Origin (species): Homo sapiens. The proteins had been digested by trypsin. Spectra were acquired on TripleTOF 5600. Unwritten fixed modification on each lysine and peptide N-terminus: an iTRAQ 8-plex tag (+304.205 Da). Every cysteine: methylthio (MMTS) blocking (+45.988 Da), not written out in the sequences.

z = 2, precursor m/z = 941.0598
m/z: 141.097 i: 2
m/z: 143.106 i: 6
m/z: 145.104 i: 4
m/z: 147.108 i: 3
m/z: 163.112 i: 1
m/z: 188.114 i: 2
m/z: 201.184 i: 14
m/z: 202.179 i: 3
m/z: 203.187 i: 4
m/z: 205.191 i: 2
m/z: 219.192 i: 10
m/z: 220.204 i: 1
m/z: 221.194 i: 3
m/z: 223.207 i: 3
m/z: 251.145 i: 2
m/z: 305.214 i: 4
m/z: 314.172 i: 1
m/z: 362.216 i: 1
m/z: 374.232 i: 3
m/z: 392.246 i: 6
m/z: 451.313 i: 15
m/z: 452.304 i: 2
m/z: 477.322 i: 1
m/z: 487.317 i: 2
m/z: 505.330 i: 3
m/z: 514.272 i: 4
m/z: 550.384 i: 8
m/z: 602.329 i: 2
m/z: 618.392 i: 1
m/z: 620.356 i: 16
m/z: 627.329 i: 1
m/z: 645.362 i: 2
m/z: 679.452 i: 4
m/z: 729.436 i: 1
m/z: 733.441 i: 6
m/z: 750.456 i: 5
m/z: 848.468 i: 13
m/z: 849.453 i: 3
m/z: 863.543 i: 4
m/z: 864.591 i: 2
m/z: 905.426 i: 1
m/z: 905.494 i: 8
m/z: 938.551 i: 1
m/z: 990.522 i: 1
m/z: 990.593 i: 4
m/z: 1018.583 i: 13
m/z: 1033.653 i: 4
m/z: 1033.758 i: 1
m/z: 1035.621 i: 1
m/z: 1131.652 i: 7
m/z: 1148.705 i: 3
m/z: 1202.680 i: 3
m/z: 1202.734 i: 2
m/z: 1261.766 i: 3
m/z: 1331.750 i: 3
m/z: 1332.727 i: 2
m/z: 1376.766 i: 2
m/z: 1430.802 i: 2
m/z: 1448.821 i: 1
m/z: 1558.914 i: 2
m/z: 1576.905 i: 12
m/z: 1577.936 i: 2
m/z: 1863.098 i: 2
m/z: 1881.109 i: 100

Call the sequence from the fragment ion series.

The precursor at m/z 941.0598, charge 2+, has a neutral mass of 1880.105 Da.

y ladder (C-terminus first), start = water + proton (19.018):
y1 451.313: +432.295 = K(+304.21)
y2 550.384: +99.071 = V
y4 750.456: +200.072 = a gap that fits A + E (order open)
y5 863.543: +113.087 = L/I
y7 1033.653: +170.110 = a gap that fits A + V, or G + L/I (order open)
y9 1261.766: +228.113 = a gap that fits D + L/I, or E + V, or M + P (order open)
Remaining mass between the last y ion and MH+: 619.35 = a gap that fits E + W, after taking off the terminal +304.21 (order open)

b fragments, read from the N-terminus, starting with one proton (1.007):
b1 392.246: +391.239 = S with the terminal +304.21
b2 505.330: +113.084 = L/I
b3 620.356: +115.026 = D
b4 733.441: +113.085 = L/I
b5 848.468: +115.027 = D
b6 905.494: +57.026 = G
b7 1018.583: +113.089 = L/I
b8 1131.652: +113.069 = L/I
b9 1202.680: +71.028 = A
b11 1430.802: +228.122 = a gap that fits D + L/I, or E + V (order open)
MH+ minus water minus the last b ion: 432.30 = K(+304.21)

From b 1202.680, y 550.384 and the neutral mass: 129.06 = E

Peptide matched to the spectrum: SLDLDGIIAEVK, computed mass 1880.108 Da. These steps cannot tell L from I.

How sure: 0.99
Fragment matches: 451.31 is y1, 550.38 is y2, 750.46 is y4, 863.54 is y5, 1033.65 is y7, 1148.71 is y8, 1261.77 is y9, 392.25 is b1, 505.33 is b2, 620.36 is b3, 733.44 is b4, 848.47 is b5, 905.49 is b6, 1018.58 is b7, 1131.65 is b8, 1202.68 is b9, 1331.75 is b10, 1430.80 is b11, 487.32 is b2-H2O, 1881.11 is parent, 314.17 is internal IAE, 305.21 is cleaved tag